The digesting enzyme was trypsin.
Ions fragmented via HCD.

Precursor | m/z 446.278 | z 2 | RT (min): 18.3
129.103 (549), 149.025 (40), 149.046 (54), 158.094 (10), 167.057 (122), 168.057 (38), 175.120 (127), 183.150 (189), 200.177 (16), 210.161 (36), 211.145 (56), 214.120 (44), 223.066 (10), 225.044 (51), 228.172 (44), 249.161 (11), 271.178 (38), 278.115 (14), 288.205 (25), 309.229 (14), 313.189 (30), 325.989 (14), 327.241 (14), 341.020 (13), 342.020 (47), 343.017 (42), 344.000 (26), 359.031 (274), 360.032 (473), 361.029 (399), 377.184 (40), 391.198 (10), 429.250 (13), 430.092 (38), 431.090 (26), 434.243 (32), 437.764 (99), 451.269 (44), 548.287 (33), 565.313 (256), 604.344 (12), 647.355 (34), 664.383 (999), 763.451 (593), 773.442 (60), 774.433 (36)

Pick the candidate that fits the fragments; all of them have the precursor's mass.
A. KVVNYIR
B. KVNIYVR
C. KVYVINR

A fits best. Matched ions (b and y): 9 for A, 4 for B and 4 for C.

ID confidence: 0.99
Annotation: y1-NH3 (158.094); y1 (175.120); a2 (200.177); b2-H2O (210.161); b2-NH3 (211.145); VN internal (214.120); b2 (228.172); y2-NH3 (271.178); NY internal (278.115); y2 (288.205); b3-H2O (309.229); VVN internal (313.189); b3 (327.241); VNY internal (377.184); NYI internal (391.198); y3-NH3 (434.243); prec-NH3++ (437.764); y3 (451.269); y4-NH3 (548.287); y4 (565.313); b5 (604.344); y5-NH3 (647.355); y5 (664.383); y6 (763.451)